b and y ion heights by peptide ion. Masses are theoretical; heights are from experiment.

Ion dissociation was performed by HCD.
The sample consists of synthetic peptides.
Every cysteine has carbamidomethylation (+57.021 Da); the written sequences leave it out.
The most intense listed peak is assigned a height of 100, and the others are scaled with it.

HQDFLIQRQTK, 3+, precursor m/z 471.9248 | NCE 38
147.113 19 y1
248.160 12 y2
266.125 50 b2
330.693 4 y5^2
381.152 74 b3
387.235 7 y6^2
443.777 6 y7^2
517.311 6 y8^2
519.778 9 b8^2
528.220 100 b4
574.825 4 y9^2
638.854 4 y10^2
641.304 49 b5
660.379 89 y5
754.388 5 b6
773.463 76 y6
886.547 23 y7
1033.615 10 y8
1148.642 9 y9

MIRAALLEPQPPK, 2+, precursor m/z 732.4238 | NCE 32
147.113 7 y1
244.166 21 y2
245.132 1 b2
341.218 100 y3
401.233 2 b3
449.763 2 b8^2
498.289 1 b9^2
543.307 2 b5
562.318 1 b10^2
566.330 7 y5
610.845 1 b11^2
656.391 4 b6
695.372 1 y6
769.475 9 b7
898.518 44 b8
921.540 1 y8
995.571 3 b9
1123.629 65 b10

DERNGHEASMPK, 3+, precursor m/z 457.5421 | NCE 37
147.113 52 y1
244.166 97 y2
245.077 11 b2
355.154 71 b6^2
375.206 8 y3
419.676 100 b7^2
455.194 68 b8^2
462.238 6 y4
498.710 52 b9^2
533.275 12 y5
572.242 37 b5
709.301 29 b6
996.413 10 b9

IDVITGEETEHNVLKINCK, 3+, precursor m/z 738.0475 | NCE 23
147.113 2 y1
229.118 13 b2
328.187 26 b3
441.271 7 b4
494.784 3 y8^2
534.270 2 y4
542.318 5 b5
563.313 1 y9^2
627.835 2 y10^2
678.359 4 y11^2
728.383 8 b7
742.880 5 y12^2
807.401 5 y13^2
835.912 46 y14^2
886.436 100 y15^2
942.978 54 y16^2
992.512 24 y17^2
1033.515 2 b18^2
1050.026 15 y18^2

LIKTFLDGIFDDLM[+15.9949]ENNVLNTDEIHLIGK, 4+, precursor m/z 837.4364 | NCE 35
147.113 30 y1
159.113 5 y3^2
204.134 62 y2
227.175 100 b2
317.218 37 y3
430.302 29 y4
513.285 12 y9^2
567.361 40 y5
570.300 11 y15^3
570.306 11 y10^2
603.386 6 b5
626.848 18 y11^2
680.445 17 y6
689.866 9 b12^2
790.426 11 y14^2
924.515 18 y8
928.465 11 y16^2
1001.603 18 b9
1025.563 25 y9
1139.605 42 y10
1252.690 44 y11
1351.758 10 y12
1378.725 22 b12

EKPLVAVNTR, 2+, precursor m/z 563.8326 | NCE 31
175.119 1 y1
258.145 3 b2
276.167 1 y2
330.195 1 y6^2
355.198 1 b3
386.737 1 y7^2
390.210 4 y3
426.253 1 b8^2
435.264 51 y8^2
468.282 2 b4
489.278 8 y4
499.311 5 y9^2
560.315 33 y5
567.350 1 b5
638.387 1 b6
659.383 39 y6
772.468 13 y7
851.499 1 b8
869.520 100 y8

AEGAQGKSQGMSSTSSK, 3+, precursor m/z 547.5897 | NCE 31
147.113 6 y1
201.087 44 b2
258.108 17 b3
422.225 6 y4
509.257 6 y5
564.272 6 y11^2
592.782 42 y12^2
596.289 27 y6
656.812 9 y13^2
692.330 9 y14^2
720.841 100 y15^2
784.351 25 y8
999.441 23 y10

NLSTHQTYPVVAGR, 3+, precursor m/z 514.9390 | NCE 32
175.119 5 y1
201.627 1 y4^2
228.134 11 b2
232.140 3 y2
299.687 21 y6^2
303.178 11 y3
315.166 1 b3
381.219 1 y7^2
391.693 1 b7^2
402.246 47 y4
501.314 22 y5
553.273 3 b5
564.301 13 y10^2
598.367 100 y6
658.341 11 y12^2
681.331 5 b6
714.883 2 y13^2
761.430 10 y7
782.379 16 b7
862.478 15 y8
945.442 6 b8
990.537 11 y9
1127.596 1 y10
1141.564 1 b10

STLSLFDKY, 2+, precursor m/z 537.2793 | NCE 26
182.081 24 y1
189.087 78 b2
302.171 11 b3
310.176 22 y2
343.181 2 y5^2
386.697 1 y6^2
389.203 20 b4
425.203 21 y3
443.239 31 y7^2
446.742 2 b8^2
493.763 4 y8^2
502.287 6 b5
572.271 53 y4
649.356 3 b6
685.356 37 y5
764.383 4 b7
772.388 100 y6
885.472 75 y7
892.477 4 b8
986.519 3 y8

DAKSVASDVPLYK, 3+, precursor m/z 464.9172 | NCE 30
147.113 12 y1
187.071 4 b2
260.660 29 y4^2
286.656 1 b6^2
310.176 42 y2
315.166 5 b3
330.172 2 b7^2
387.685 1 b8^2
402.198 7 b4
423.260 13 y3
437.219 2 b9^2
501.267 19 b5
520.313 100 y4
572.304 16 b6
619.381 16 y5
659.336 4 b7
734.408 10 y6
774.363 38 b8
821.440 12 y7
873.431 2 b9
892.477 1 y8